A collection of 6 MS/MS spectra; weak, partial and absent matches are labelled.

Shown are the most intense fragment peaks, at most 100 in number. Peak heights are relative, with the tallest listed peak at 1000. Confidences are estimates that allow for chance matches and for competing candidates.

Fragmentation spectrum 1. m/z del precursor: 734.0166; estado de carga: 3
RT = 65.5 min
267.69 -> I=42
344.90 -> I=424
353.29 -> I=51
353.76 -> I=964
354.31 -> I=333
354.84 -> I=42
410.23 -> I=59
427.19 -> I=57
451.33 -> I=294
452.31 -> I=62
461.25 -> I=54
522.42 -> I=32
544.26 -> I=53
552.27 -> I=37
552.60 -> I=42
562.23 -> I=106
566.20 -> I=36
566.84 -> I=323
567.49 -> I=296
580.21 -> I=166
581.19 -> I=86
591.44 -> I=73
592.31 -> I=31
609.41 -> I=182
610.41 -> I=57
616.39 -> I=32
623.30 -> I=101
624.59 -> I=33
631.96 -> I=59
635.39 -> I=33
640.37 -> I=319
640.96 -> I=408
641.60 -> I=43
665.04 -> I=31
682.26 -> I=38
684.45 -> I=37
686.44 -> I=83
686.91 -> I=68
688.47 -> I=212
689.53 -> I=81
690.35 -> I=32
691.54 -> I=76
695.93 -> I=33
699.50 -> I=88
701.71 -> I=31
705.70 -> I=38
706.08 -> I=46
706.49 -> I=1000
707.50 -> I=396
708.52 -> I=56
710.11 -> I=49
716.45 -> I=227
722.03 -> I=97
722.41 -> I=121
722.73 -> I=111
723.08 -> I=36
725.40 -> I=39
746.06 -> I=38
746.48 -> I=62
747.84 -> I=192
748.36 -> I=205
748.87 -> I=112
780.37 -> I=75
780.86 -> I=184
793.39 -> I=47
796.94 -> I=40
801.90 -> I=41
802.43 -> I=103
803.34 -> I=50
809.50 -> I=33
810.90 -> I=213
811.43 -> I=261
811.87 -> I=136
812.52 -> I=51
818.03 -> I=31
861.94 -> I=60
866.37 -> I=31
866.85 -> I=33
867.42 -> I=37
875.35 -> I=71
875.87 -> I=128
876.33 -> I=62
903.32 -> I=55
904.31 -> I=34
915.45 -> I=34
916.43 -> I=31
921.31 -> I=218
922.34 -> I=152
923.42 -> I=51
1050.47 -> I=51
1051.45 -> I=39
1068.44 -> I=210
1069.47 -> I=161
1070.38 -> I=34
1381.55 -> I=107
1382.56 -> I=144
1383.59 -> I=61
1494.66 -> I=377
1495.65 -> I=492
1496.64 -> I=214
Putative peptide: SC[Carbamidomethyl]GSSTPDEFPTDIPGTK[TMTpro]
How sure: almost certain
Modifications: carbamidomethylation on C2 and a TMTpro tag on K18 | Molecular formula: C87[13C]7H147N21[15N]2O35S | Calculated monoisotopic mass: 2199.0326 Da | Share of listed intensity explained: 47% | Bond coverage: 7 of 17 | Protein: Eukaryotic translation initiation factor 2 subunit 3 (EIF2S3, P41091) | Neutral mass: 2199.028 Da | Residues whose order the peaks leave open: S1-T6, P7-E9, P11-D13, G16-T17
Ions assigned:
* 706.49 = y4+
* 353.76 = y4++
* 707.50 = y4+ iso1
* 1494.66 = b14+
* 566.84 = y8++
* 640.37 = y9++
* 451.33 = y1+
* 921.31 = b9+
* 810.90 = y12++
* 688.47 = y4-H2O+
* 1068.44 = b10+
* 747.84 = b14++
* 609.41 = y3+
* 580.21 = b6+
* 1069.47 = b10+ iso1
* 922.34 = b9+ iso1
* 1381.55 = b13+
* 562.23 = b6-H2O+
* 689.53 = y4-H2O+ iso1
* 591.44 = y3-H2O+
* 875.35 = b17++
* 610.41 = y3+ iso1
* 903.32 = b9-H2O+
* 904.31 = b9-H2O+ iso1
* 592.31 = y3-H2O+ iso1

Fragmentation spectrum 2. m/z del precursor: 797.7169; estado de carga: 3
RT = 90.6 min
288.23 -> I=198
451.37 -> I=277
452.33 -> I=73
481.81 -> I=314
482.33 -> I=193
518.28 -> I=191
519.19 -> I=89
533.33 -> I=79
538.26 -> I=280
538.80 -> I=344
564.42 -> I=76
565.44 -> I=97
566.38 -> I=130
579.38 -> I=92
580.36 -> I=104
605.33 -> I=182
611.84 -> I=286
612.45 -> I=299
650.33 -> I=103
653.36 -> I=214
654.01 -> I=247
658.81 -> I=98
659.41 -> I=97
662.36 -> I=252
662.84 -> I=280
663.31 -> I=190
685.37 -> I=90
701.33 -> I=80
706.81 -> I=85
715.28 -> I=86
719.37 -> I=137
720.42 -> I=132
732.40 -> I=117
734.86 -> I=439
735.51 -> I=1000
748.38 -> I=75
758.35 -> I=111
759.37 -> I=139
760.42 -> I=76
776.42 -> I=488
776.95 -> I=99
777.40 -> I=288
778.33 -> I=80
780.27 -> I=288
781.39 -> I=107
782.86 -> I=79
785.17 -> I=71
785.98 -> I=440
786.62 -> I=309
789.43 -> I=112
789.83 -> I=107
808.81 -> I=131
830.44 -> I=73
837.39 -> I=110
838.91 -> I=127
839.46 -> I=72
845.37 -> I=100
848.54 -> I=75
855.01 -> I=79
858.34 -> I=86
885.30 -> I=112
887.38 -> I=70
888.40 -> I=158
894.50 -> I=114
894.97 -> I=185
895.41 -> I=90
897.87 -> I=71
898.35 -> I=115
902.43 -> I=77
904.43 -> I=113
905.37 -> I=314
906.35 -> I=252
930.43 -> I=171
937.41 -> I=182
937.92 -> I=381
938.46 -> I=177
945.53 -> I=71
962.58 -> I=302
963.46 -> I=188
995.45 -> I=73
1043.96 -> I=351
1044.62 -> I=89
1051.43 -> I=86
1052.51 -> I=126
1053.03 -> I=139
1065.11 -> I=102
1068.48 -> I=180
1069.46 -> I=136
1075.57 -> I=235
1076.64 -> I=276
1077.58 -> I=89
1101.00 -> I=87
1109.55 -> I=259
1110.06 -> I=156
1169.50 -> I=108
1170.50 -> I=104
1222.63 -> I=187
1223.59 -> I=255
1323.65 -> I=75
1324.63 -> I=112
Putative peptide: [TMTpro]-SPTDWALFTYEGNSN[Deamidated]DIR
How sure: highly likely
Modifications: a TMTpro tag on the N-terminus and deamidation on N15 | Molecular formula: C100[13C]7H156N24[15N]2O36 | Calculated monoisotopic mass: 2390.1351 Da | Share of listed intensity explained: 31% | Bond coverage: 10 of 17 | Protein: Drebrin-like protein (DBNL, Q9UJU6) | Neutral mass: 2390.129 Da | Residues whose order the peaks leave open: S1-A6, N15-D16, I17-R18
Ions assigned:
* 776.42 = y7+
* 734.86 = b10-H2O++
* 937.92 = b14++
* 905.37 = y8+
* 481.81 = b6++
* 962.58 = b6+
* 662.36 = b9++
* 1075.57 = b7+
* 288.23 = y2+
* 518.28 = y4+
* 963.46 = b6+ iso1
* 1222.63 = b8+
* 605.33 = y5+
* 1068.48 = y9+
* 888.40 = y8-NH3+
* 759.37 = y7-NH3+
* 719.37 = y6+
* 1069.46 = y9+ iso1
* 1052.51 = b16++
* 758.35 = y7-H2O+
* 1169.50 = y10+
* 658.81 = y11++
* 519.19 = y4+ iso1
* 715.28 = y12++
* 701.33 = y6-H2O+
* 760.42 = y7-NH3+ iso1
* 1323.65 = b9+
* 887.38 = y8-H2O+

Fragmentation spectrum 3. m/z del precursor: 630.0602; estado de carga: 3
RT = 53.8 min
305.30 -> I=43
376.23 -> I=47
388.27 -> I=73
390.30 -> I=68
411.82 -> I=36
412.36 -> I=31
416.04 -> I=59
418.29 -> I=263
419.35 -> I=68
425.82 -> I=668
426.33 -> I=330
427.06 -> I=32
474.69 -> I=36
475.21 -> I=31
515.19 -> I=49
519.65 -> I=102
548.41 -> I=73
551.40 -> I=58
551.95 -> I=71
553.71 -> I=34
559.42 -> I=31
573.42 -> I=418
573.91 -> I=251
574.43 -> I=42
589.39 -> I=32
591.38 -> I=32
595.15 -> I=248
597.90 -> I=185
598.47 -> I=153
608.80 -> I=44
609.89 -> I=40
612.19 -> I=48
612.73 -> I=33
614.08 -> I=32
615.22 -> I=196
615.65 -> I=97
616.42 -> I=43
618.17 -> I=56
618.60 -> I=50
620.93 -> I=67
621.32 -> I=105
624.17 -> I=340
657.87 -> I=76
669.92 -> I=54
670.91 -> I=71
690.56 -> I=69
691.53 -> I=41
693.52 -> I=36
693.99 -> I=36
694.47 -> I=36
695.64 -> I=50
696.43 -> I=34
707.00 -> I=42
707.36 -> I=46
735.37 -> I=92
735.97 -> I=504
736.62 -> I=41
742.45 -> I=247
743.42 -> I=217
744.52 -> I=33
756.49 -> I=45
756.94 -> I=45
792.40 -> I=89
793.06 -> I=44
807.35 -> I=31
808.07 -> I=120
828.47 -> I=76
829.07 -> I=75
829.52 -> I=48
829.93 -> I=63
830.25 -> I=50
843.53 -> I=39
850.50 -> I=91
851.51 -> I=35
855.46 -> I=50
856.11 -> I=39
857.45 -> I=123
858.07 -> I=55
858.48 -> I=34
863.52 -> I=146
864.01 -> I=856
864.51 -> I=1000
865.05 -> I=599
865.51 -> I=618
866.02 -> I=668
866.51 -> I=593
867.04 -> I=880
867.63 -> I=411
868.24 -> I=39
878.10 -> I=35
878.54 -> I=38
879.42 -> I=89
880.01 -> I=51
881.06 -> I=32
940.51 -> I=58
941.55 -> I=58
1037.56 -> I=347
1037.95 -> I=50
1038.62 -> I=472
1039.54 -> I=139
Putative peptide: [TMTpro]-IK[TMTpro]PPTPAVSNVR via the M+1 peak
How sure: almost certain
Modifications: a TMTpro tag on the N-terminus and a TMTpro tag on K2 | Molecular formula: C73[13C]14H149N19[15N]4O22 | Calculated monoisotopic mass: 1886.1599 Da | Share of listed intensity explained: 18% | Bond coverage: 8 of 11 | Protein: Structural maintenance of chromosomes flexible hinge domain-containing protein 1 (SMCHD1, A6NHR9) | Neutral mass: 1887.159 Da (M+1 peak) | Residues whose order the peaks leave open: P6-V8, N10-V11
Ions assigned:
* 425.82 = b2++
* 573.42 = b5++
* 1037.56 = y10+
* 418.29 = b1+
* 742.45 = y7+
* 857.45 = b11++
* 519.65 = y10++
* 735.37 = y11++
* 850.50 = b2+
* 388.27 = y3+
* 390.30 = a1+
* 419.35 = b1+ iso1
* 940.51 = y9+
* 843.53 = y8+
* 851.51 = b2+ iso1
* 475.21 = y4+

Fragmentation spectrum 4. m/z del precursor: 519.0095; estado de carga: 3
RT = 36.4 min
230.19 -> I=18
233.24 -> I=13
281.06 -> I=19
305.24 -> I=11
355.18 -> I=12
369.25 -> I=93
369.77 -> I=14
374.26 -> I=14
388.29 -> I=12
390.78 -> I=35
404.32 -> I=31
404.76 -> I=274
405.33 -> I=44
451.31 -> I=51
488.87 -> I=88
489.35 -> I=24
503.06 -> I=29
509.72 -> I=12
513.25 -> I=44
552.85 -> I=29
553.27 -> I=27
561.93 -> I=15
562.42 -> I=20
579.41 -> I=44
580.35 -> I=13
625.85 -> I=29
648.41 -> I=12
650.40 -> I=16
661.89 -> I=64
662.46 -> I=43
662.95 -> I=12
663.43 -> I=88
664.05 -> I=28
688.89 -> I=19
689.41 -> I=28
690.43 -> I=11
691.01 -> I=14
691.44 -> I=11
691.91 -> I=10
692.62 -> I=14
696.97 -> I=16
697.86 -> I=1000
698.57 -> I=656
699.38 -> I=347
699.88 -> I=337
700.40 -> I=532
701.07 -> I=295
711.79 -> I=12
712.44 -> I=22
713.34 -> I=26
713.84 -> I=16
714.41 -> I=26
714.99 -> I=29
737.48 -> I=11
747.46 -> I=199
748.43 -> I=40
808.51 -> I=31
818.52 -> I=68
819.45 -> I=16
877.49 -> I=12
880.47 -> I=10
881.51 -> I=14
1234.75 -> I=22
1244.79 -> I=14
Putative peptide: [TMTpro]-K[TMTpro]AAPAGK[TMTpro]
How sure: less likely
Neutral mass: 1554.007 Da
Ions assigned:
* 404.76 = b2++
* 747.46 = y5+
* 369.25 = b1++
* 488.87 = b4++
* 818.52 = y6+
* 451.31 = y1+
* 579.41 = y3+
* 748.43 = y5+ iso1
* 808.51 = b2+
* 552.85 = b6++
* 562.42 = y3-NH3+
* 819.45 = y6+ iso1
* 580.35 = y3+ iso1

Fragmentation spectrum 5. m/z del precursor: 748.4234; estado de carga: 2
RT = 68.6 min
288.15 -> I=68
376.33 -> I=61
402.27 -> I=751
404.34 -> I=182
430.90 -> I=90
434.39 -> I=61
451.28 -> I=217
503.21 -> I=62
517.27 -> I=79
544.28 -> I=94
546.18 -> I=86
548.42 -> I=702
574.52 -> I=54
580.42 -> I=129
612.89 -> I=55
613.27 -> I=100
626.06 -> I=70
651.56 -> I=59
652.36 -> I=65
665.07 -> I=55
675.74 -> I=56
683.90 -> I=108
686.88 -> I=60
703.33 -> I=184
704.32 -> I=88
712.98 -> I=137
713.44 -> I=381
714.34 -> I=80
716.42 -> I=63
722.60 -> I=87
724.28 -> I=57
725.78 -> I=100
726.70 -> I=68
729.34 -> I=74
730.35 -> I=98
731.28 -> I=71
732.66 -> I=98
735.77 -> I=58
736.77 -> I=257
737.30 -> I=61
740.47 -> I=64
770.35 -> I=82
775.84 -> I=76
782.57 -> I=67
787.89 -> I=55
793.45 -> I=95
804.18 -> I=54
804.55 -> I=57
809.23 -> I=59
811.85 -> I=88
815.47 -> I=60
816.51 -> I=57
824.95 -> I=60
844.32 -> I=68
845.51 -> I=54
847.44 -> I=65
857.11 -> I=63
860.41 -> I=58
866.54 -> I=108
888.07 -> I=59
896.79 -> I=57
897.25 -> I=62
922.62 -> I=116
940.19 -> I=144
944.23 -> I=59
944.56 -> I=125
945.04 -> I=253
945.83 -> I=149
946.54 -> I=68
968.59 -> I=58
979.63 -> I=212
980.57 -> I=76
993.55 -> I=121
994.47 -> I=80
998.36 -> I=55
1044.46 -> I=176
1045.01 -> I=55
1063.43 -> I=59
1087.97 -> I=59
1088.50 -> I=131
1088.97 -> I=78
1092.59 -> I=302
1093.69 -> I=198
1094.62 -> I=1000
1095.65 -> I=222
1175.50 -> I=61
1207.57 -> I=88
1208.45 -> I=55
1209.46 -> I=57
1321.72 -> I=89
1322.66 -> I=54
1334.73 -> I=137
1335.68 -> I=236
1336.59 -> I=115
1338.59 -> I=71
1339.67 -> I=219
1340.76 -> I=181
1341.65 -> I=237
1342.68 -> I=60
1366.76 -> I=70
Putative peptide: [TMTpro]-VVAEYLN[Deamidated]GAVR
How sure: almost certain
Modifications: a TMTpro tag on the N-terminus and deamidation on N7 | Molecular formula: C61[13C]7H111N15[15N]2O20 | Calculated monoisotopic mass: 1494.8367 Da | Share of listed intensity explained: 33% | Bond coverage: 8 of 10 | Protein: Large ribosomal subunit protein mL43 (MRPL43, Q8N983) | Neutral mass: 1494.832 Da | Residues whose order the peaks leave open: G8-V10
Ions assigned:
* 1094.62 = b7+
* 402.27 = y4+
* 1092.59 = y10+
* 1095.65 = b7+ iso1
* 979.63 = b6+
* 1093.69 = y10+ iso1
* 703.33 = b4+
* 404.34 = b1+
* 993.55 = y9+
* 922.62 = y8+
* 866.54 = b5+
* 793.45 = y7+
* 1321.72 = b10+
* 704.32 = b4+ iso1
* 994.47 = y9+ iso1
* 517.27 = y5+
* 980.57 = b6+ iso1
* 376.33 = a1+
* 1322.66 = b10+ iso1
* 574.52 = b3+

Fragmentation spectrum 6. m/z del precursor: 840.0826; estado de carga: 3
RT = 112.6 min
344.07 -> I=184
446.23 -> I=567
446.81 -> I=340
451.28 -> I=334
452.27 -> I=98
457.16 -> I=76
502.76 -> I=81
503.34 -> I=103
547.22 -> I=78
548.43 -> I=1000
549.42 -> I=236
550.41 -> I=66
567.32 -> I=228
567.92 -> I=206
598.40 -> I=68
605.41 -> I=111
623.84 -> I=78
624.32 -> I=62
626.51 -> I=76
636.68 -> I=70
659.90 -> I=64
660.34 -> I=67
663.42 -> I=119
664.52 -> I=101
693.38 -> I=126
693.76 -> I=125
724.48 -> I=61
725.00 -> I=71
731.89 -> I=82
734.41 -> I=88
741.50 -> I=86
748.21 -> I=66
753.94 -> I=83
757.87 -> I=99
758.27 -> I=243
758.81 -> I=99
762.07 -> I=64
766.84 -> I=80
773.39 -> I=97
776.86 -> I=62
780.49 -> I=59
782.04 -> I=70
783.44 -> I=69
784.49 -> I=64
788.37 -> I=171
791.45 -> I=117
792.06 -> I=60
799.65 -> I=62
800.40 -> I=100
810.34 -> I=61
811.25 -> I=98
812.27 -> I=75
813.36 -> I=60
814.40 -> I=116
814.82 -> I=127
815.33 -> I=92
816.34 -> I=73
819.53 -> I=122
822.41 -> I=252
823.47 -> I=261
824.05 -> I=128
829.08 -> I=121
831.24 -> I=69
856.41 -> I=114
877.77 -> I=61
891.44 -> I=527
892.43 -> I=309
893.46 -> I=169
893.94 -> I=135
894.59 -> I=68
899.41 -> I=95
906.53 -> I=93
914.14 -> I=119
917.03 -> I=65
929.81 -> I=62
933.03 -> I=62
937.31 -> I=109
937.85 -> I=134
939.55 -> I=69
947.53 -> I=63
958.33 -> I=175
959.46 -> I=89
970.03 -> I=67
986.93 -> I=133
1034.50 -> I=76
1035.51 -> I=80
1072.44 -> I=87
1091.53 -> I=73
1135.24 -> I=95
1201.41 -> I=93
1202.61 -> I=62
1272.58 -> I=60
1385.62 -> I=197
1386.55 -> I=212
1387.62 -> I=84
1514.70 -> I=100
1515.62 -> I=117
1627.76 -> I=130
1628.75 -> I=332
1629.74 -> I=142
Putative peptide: EYFGEFGEIEAIELPMDPK[TMTpro]
How sure: almost certain
Modifications: a TMTpro tag on K19 | Molecular formula: C110[13C]7H173N21[15N]2O36S | Calculated monoisotopic mass: 2517.2310 Da | Share of listed intensity explained: 41% | Bond coverage: 11 of 18 | Protein: Heterogeneous nuclear ribonucleoprotein A/B (HNRNPAB, Q99729) | Neutral mass: 2517.226 Da | Residues whose order the peaks leave open: E1-F6, G7-E8, P15-M16
Ions assigned:
* 548.43 = y2+
* 446.23 = y5++
* 891.44 = y5+
* 451.28 = y1+
* 892.43 = y5+ iso1
* 549.42 = y2+ iso1
* 567.32 = y7++
* 1386.55 = b12+ iso1
* 1385.62 = b12+
* 1627.76 = b14+
* 693.38 = b12++
* 663.42 = y3+
* 1515.62 = b13+ iso1
* 814.40 = b14++
* 1514.70 = b13+
* 757.87 = b13++
* 452.27 = y1+ iso1
* 773.39 = b6+
* 1201.41 = b10+
* 1072.44 = b9+
* 502.76 = y6++
* 623.84 = y8++
* 1034.50 = b18++
* 636.68 = b11++
* 1202.61 = b10+ iso1
* 1272.58 = b11+
* 780.49 = y11++

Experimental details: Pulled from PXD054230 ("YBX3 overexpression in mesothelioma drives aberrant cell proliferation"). Source organism: Homo sapiens. The study examines changes in RNA-binding proteins in malignant pleural mesothelioma using orthogonal organic phase separation (OOPS). Interfaces (RNA-bound proteins) and inputs (total proteome) of three patient-derived mesothelioma cell lines and healthy primary control cells grown under standard conditions were TMT-multiplexed and analysed, with each deposited result covering all cell lines. Experimental condition: material: cultured cells; mixed conditions: mesothelioma patient-derived cell lines 7T, 8T, 13T and healthy primary control cells. The proteins were cleaved with trypsin. Spectra were acquired by CID fragmentation; the instrument was Orbitrap Fusion Lumos. Fragment masses are of low resolution, good to about 0.5 m/z.